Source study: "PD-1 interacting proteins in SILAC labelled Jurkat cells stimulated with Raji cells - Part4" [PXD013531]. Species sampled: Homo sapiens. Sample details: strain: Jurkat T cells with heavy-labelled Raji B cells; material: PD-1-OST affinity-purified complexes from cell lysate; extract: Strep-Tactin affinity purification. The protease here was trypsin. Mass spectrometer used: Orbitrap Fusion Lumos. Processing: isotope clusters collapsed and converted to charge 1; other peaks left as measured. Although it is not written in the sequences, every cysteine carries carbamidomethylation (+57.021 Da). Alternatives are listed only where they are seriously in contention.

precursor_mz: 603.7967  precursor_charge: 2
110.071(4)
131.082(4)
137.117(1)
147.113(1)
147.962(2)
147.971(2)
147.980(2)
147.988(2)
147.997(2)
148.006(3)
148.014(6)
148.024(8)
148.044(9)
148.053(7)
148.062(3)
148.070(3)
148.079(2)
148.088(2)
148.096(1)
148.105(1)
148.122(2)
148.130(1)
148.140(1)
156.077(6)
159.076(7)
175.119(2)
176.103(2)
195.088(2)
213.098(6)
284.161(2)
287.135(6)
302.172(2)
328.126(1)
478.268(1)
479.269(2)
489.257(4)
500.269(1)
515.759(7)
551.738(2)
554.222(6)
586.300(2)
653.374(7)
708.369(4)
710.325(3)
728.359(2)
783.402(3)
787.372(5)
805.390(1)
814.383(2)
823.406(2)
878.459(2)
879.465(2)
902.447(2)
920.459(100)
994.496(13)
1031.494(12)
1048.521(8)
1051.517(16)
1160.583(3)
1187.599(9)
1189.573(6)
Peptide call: SAQPLRPEDGH (99%)
Modifications: none | Elemental formula: C50H79N17O18 | Matched intensity: 65% | Bond coverage: 8 of 10 | Measured neutral mass: 1205.579 Da | Cleavage: one end was not made by the enzyme | Order not fixed by the main ion series: S1-A2, P7-E8
Assigned peaks:
156.08: y1
213.10: y2
328.13: y3
554.22: y5
710.33: y6
823.41: y7
920.46: y8
1048.52: y9
159.08: b2
287.14: b3
653.37: b6
879.47: b8
994.50: b9
1051.52: b10
195.09: y2-H2O
805.39: y7-H2O
902.45: y8-H2O
1031.49: y9-NH3
515.76: y9-H2O²⁺
131.08: a2
708.37: PLRPED internal
110.07: immonium H